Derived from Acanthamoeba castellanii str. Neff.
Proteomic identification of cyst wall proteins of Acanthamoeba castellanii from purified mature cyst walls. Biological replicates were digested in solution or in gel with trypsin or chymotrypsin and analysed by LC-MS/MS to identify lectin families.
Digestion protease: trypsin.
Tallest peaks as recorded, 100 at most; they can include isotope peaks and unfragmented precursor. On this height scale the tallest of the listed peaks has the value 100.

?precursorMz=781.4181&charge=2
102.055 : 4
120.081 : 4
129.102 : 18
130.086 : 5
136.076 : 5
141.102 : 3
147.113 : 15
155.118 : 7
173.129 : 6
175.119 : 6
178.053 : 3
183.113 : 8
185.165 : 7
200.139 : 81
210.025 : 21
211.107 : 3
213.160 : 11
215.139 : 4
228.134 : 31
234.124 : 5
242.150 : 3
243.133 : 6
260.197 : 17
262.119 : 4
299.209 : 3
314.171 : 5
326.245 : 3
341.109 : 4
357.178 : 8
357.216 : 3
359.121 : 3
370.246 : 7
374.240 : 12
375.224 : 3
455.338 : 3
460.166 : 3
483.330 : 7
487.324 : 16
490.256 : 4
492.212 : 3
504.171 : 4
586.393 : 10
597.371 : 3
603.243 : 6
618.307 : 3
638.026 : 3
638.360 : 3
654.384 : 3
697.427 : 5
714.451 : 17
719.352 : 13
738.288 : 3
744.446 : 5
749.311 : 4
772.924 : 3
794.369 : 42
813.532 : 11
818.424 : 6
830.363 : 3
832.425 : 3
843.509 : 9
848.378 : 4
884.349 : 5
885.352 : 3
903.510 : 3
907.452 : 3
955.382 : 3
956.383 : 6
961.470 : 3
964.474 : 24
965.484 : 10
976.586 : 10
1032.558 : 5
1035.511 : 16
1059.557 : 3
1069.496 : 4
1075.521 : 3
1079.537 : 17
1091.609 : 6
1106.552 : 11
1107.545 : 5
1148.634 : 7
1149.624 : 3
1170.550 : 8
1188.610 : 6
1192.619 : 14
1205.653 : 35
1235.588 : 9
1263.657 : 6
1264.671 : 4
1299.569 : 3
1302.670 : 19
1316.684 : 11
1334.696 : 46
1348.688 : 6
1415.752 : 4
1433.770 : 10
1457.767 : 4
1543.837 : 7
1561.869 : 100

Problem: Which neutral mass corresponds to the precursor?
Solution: 1560.822 Da, from (m/z − 1.00728) × 2.

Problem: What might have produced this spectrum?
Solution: NIEGGDYVQVINIK (prob. 99%)

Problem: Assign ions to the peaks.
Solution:
m/z 147.113: y1
m/z 260.197: y2
m/z 374.240: y3
m/z 487.324: y4
m/z 586.393: y5
m/z 714.451: y6
m/z 976.586: y8
m/z 1091.609: y9
m/z 1148.634: y10
m/z 1205.653: y11
m/z 1334.696: y12
m/z 228.134: b2
m/z 357.178: b3
m/z 749.311: b7
m/z 848.378: b8
m/z 129.102: y1-18
m/z 130.086: y1-17
m/z 357.216: y3-17
m/z 697.427: y6-17
m/z 1316.684: y12-18
m/z 211.107: b2-17
m/z 830.363: b8-18
m/z 200.139: a2
m/z 359.121: EGGD internal
m/z 102.055: imm(E)
m/z 136.076: imm(Y)

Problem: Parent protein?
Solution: Choice-of-anchor A domain-containing protein (ACA1_164810, L8GRM4), residues 440 to 453.

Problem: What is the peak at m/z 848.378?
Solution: The ion b8 gives the peak at m/z 848.378; it corresponds to the first 8 residues (NIEGGDYV), charge 1+.

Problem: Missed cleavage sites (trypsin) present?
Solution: Zero missed sites.

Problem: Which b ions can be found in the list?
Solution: b2, b3, b7 and b8.